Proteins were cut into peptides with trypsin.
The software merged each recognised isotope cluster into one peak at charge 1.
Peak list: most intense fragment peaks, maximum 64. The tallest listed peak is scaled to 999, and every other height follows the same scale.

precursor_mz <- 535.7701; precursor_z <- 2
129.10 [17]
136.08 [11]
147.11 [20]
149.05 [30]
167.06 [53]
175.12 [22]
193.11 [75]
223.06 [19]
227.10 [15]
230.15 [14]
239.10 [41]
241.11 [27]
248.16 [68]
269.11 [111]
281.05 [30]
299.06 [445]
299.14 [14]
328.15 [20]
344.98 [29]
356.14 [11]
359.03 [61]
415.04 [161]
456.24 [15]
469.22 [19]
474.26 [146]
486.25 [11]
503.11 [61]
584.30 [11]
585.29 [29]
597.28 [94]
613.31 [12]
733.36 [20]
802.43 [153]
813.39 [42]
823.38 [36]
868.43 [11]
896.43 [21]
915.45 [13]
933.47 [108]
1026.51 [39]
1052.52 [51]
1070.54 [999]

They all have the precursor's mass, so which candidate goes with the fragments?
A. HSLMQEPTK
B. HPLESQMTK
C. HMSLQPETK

Candidate C: HMSLQPETK.

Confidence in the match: near certain
Explained peaks: 147.11 (y1) | 248.16 (y2) | 474.26 (y4) | 802.43 (y7) | 933.47 (y8) | 269.11 (b2) | 356.14 (b3) | 469.22 (b4) | 597.28 (b5) | 299.14 (b5^2+) | 823.38 (b7) | 129.10 (y1-H2O) | 230.15 (y2-H2O) | 456.24 (y4-H2O) | 584.30 (y5-H2O) | 585.29 (y5-NH3) | 1070.54 (precursor) | 328.15 (int(PET))